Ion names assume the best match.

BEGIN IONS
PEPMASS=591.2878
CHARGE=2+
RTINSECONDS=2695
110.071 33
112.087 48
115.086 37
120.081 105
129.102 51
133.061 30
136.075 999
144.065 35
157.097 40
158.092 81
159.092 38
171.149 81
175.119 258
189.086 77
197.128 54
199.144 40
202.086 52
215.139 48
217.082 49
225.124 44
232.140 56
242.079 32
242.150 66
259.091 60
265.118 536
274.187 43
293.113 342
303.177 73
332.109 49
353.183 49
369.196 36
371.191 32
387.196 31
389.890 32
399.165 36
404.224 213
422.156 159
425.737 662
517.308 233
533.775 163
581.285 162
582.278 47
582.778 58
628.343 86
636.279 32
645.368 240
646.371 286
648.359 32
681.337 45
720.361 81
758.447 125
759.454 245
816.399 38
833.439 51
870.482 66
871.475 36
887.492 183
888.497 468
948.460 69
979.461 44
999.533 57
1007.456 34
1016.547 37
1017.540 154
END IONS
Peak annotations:
- y1, 175.12
- y4, 581.29
- y5 2+, 369.20
- y6 2+, 425.74
- y8 2+, 533.78
- b2, 217.08
- b3, 332.11
- b8, 1007.46
- y1-NH3, 158.09
- y5-NH3, 720.36
- y6-NH3, 833.44
- y7-NH3, 948.46
- a2, 189.09
- a8, 979.46
- precursor-H2O 2+, 582.28
- precursor-NH3 2+, 582.78
- R-NH3 immonium, 112.09
- Y immonium, 136.08
- W immonium, 159.09
Peptide call: DTDLRGWYR (0.99)
Monoisotopic mass: 1180.5625 Da | Precursor mass error: -1.2 ppm | Intensity explained: 39% | Cleavages seen: 6 of 8 | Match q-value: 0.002 | From protein: Uromodulin (UMOD, P07911) | Location: 196-204 | Specificity: one end was not made by the enzyme | Order taken from the database: G6-Y8

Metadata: The origin of the sample is Homo sapiens. Sample conditions: material: urine; method: Orbitrap Exploris 480, FAIMS 3 compensation voltages, 180 min gradient. Digestion of the proteins employed trypsin. Fragmentation: HCD.